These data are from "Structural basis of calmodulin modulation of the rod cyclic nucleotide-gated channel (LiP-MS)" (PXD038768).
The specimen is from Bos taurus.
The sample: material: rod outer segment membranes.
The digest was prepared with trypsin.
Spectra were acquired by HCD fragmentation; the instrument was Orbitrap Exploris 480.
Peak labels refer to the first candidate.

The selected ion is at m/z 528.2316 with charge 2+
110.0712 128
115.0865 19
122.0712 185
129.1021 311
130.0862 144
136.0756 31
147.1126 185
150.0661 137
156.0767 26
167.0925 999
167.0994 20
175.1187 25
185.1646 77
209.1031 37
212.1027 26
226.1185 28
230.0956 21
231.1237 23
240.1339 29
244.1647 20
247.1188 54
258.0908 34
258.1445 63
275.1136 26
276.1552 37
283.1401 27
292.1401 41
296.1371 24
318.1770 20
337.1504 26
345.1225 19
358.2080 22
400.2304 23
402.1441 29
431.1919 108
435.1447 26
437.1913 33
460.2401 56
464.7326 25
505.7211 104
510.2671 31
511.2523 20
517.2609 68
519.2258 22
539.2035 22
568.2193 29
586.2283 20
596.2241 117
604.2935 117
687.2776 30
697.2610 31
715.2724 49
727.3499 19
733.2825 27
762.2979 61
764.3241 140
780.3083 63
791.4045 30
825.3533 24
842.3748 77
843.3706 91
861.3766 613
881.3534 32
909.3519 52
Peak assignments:
m/z 147.1126: y(1) +K
m/z 276.1552: y(2) +E
m/z 460.2401: y(4) +PS
m/z 517.2609: y(5) +G
m/z 604.2935: y(6) +S
m/z 764.3241: y(7) +C[+57.0215]
m/z 861.3766: y(8) +P
m/z 431.1919: y(8)++
m/z 292.1401: b(2) +H[+57.0215]P
m/z 539.2035: b(4) +C[+57.0215]S
m/z 596.2241: b(5) +G
m/z 780.3083: b(7) +PS
m/z 909.3519: b(8) +E
m/z 129.1021: y(1)-H2O
m/z 130.0862: y(1)-NH3
m/z 258.1445: y(2)-H2O
m/z 843.3706: y(8)-H2O
m/z 762.2979: b(7)-H2O
m/z 167.0925: a(1)
m/z 881.3534: a(8)
m/z 519.2258: prec-H2O++
m/z 230.0956: int PC[+57.0215]-CO
m/z 258.0908: int PC[+57.0215]
m/z 345.1225: int PC[+57.0215]S
m/z 402.1441: int PC[+57.0215]SG
m/z 586.2283: int PC[+57.0215]SGPS
m/z 110.0712: imm. H
Possible identities:
- H[+57.0215]PC[+57.0215]SGPSEK, probability 50%
- [+57.0215]-HPC[+57.0215]SGPSEK, probability 35%
Taxon: Bos taurus
Observed mass: 1054.449 Da